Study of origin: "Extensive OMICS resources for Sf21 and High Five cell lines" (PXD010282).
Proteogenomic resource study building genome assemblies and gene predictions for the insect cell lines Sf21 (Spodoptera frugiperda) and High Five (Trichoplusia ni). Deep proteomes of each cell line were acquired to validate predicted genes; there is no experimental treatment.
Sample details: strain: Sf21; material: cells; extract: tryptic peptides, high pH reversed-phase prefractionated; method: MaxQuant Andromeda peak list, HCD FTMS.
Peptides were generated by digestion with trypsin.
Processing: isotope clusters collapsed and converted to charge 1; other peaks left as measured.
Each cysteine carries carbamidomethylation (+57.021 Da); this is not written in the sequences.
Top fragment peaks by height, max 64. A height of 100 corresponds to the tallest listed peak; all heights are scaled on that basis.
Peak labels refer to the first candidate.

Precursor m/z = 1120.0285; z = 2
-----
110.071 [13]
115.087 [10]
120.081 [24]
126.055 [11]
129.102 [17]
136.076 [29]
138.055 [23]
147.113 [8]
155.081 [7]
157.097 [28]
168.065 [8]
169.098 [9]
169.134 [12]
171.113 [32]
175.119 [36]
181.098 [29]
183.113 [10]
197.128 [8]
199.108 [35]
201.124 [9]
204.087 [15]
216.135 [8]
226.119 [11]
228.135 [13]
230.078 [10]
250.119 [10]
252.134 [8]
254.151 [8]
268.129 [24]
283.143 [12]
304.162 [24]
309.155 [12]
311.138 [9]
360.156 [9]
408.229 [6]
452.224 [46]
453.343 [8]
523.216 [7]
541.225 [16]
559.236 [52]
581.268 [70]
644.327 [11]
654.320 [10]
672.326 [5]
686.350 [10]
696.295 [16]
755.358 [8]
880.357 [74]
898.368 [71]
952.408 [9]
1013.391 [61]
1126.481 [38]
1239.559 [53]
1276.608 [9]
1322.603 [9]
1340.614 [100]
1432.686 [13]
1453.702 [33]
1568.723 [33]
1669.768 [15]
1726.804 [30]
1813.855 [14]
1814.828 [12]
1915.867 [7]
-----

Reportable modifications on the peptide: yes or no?
Yes: oxidation on W15.

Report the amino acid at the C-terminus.
The residue is arginine (R).

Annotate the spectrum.
a(2) = 129.102 | imm(Y) = 136.076 | b(2) = 157.097 | internal AP = 169.098 | internal PT-CO = 171.113 | y(1) = 175.119 | internal PT-H2O = 181.098 | internal PT = 199.108 | internal GAP = 226.119 | b(3) = 228.135 | b(5)-H2O = 408.229 | y(4) = 452.224 | internal PTSGTD = 559.236 | y(5) = 581.268 | y(6) = 696.295 | y(7)-H2O = 880.357 | y(7) = 898.368 | y(8) = 1013.391 | y(9) = 1126.481 | y(10) = 1239.559 | y(11)-H2O = 1322.603 | y(11) = 1340.614 | y(12) = 1453.702 | y(13) = 1568.723 | y(14) = 1669.768 | y(15) = 1726.804

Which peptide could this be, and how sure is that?
VGAPTSGTDITLLDW(ox)DEGGYR (good)